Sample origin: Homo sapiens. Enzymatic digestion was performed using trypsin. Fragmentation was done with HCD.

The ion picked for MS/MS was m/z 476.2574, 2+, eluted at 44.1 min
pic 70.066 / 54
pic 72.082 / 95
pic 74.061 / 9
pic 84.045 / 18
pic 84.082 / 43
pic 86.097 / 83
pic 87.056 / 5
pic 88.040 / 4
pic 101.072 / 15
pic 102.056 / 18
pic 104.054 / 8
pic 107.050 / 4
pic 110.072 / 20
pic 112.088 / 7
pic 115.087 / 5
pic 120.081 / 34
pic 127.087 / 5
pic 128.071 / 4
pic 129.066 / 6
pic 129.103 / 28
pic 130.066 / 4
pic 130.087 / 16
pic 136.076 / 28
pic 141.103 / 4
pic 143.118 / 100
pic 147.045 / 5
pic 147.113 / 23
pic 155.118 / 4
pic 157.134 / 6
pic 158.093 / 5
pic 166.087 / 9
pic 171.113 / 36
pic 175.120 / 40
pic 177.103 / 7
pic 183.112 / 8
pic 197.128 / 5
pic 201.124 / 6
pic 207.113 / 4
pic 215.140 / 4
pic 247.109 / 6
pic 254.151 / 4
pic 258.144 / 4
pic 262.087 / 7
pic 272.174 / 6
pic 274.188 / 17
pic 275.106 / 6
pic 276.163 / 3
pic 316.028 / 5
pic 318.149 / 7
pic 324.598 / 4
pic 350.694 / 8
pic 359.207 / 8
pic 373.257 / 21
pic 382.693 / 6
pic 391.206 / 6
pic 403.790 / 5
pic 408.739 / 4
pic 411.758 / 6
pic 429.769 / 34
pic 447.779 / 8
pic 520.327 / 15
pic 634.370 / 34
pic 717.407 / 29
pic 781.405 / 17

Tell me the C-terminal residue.
It is arginine (R).

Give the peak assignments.
y1 +R 175.120; y2 +V 274.188; y3 +V 373.257; y4 +F 520.327; y5 +N 634.370; y6 +M[Oxidation] 781.405; y6 2+ 391.206; b2 +AV 171.113; b3 +M[Oxidation] 318.149; y1-NH3 158.093; y6-CH4SO 717.407; y6-CH4SO 2+ 359.207; y6-NH3 2+ 382.693; b3-CH4SO 254.151; a2 143.118; internal M[Oxidation]N 262.087; Imm-V 72.082; Imm-N 87.056; Imm-M 104.054; Imm-R-NH3 112.088; Imm-F 120.081

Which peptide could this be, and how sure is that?
#1 AVM[Oxidation]NFVVR - almost certain

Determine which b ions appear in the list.
b2 and b3.

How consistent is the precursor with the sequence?
Theory gives m/z 476.2577; the error is then -0.6 ppm.

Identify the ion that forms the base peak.
The ion at m/z 143.118 is a2, corresponding to the first 2 residues (AV), charge 1+, minus CO.

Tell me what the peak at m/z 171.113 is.
At m/z 171.113: b2, corresponding to the first 2 residues (AV), charge 1+.